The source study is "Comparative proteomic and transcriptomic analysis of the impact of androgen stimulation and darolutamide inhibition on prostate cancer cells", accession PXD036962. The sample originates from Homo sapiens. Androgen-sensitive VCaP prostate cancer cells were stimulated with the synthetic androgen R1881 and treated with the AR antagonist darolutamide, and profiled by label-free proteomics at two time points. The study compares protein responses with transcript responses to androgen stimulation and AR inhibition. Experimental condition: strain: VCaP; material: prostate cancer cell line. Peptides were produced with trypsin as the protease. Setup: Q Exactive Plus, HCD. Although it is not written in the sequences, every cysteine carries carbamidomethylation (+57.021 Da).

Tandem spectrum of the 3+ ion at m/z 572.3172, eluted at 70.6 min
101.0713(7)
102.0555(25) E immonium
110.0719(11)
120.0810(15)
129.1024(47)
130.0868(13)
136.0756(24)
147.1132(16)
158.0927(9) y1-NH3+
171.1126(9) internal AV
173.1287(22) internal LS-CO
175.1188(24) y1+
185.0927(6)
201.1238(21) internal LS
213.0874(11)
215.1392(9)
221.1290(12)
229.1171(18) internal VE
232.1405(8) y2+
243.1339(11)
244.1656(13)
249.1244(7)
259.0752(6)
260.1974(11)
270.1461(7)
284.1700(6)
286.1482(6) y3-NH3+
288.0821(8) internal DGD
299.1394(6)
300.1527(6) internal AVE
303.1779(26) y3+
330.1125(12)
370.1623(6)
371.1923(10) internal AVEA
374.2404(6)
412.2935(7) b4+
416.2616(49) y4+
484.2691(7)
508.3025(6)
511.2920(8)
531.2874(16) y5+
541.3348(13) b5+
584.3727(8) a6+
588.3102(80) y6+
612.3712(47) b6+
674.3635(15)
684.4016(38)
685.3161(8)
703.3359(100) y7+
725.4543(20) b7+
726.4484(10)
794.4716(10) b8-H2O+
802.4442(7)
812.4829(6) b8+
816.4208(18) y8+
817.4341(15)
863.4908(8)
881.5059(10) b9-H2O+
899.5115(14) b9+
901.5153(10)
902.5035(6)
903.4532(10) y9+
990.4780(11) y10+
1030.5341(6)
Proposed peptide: KLAVEALSSLDGDLAGR
Est. probability: 99%
Modifications: none
Formula: C73H127N21O26
Theoretical neutral mass: 1713.9261 Da
Bond coverage: 13 of 16
Source protein: Creatine kinase B-type (CKB, P12277)
Protein positions: 156-172
Observed mass: 1713.930 Da
Cleavage: one end was not made by the enzyme
Residues the ladder does not order: K1-V4